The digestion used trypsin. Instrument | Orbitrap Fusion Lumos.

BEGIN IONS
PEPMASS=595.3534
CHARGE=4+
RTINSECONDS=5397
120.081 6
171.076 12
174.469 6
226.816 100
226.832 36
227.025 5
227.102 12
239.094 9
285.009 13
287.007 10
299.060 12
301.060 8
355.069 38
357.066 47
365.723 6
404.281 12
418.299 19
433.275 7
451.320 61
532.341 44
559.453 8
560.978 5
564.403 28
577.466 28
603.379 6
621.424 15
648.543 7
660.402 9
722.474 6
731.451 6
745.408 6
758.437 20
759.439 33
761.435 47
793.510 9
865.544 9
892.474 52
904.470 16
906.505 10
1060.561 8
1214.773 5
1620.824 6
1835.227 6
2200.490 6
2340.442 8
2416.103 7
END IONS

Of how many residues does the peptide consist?
18 amino acid residues.

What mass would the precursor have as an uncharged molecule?
With 1.00728 as the proton mass, (m/z − 1.00728) × 4 = 2377.384 Da.

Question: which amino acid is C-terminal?
Lysine, written K.

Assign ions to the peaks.
451.320 -> y1 +K[+304.2071], 564.403 -> y2 +I, 621.424 -> y3 +G, 865.544 -> y5 +PF, 433.275 -> y5++, 418.299 -> b1 +[+304.2071]-I, 603.379 -> b3 +AN, 660.402 -> b4 +G, 904.470 -> b6 +ED, 1060.561 -> b8 +VG, 120.081 -> imm F

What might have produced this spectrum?
1) [+304.2071]-IANGEDVGLLAGVPFGIK[+304.2071] - 0.98

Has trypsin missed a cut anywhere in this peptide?
Zero missed sites.

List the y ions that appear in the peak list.
y1, y2, y3 and y5.